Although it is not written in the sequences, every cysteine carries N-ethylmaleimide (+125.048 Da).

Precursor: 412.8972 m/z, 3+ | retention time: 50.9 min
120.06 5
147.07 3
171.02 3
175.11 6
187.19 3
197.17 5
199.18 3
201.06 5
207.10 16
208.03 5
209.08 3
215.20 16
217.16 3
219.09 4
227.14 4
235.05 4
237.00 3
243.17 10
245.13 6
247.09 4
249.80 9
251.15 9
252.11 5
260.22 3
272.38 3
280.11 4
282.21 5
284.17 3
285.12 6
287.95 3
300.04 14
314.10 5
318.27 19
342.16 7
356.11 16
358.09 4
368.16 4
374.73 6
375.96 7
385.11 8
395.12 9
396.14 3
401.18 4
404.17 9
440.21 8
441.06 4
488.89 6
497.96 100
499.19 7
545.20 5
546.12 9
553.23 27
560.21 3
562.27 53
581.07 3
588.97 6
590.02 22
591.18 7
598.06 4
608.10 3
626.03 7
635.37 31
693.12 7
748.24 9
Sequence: IEDMIHPLIR (99%)
Molecular formula: C55H93N15O15S; Calculated monoisotopic mass: 1235.6696 Da; Precursor mass error: +0.1 ppm; Cleavages seen: 8 of 9; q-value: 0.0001; Order taken from the database: none
Peaks accounted for: 175.11 = y1 | 401.18 = y3 | 249.80 = y4^2+ | 635.37 = y5 | 318.27 = y5^2+ | 748.24 = y6 | 497.96 = y8^2+ | 562.27 = y9^2+ | 243.17 = b2 | 358.09 = b3 | 553.23 = y9-H2O^2+

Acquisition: Protease used: trypsin. The fragmentation method was HCD, and the measurements were made on Orbitrap Fusion Lumos. Fragment tolerance: 0.5 m/z.